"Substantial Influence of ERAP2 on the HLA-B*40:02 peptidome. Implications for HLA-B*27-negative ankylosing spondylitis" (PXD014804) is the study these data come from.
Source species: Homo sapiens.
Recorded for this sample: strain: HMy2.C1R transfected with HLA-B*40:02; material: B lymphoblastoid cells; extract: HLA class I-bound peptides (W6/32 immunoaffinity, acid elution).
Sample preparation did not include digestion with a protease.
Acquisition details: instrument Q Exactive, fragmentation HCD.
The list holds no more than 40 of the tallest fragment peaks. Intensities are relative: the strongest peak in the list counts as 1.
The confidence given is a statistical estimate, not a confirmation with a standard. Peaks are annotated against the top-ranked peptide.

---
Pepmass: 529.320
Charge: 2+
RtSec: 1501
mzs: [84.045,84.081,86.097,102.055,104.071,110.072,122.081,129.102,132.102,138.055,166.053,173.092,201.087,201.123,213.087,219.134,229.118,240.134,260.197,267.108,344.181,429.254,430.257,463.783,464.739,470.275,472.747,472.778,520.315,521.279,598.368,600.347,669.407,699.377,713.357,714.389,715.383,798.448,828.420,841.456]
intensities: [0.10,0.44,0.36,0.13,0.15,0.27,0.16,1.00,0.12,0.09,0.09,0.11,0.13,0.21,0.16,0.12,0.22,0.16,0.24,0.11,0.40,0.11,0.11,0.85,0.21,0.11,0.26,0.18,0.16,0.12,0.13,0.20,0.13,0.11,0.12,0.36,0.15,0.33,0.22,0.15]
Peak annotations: 132.102: y1 +L, 260.197: y2 +K, 470.275: b4, 598.368: b5 +K, 669.407: b6 +A, 798.448: b7 +E, 463.783: b8++ +K, 520.315: p-H2O++, 84.045: immonium E-H2O, 84.081: immonium K-NH3, 86.097: immonium L/I, 102.055: immonium E
Peptide call: RELAKAEKL (firm, 99%)
PTMs: none; Elemental formula: C46H84N14O14; Calculated monoisotopic mass: 1056.6291 Da; Share of listed intensity explained: 35%; Backbone bonds with an ion: 5 of 8; Protein: Protein Aster-A (GRAMD1A, Q96CP6); Species: Homo sapiens; Precursor neutral mass: 1056.625 Da; Residues the ladder does not order: R1-A4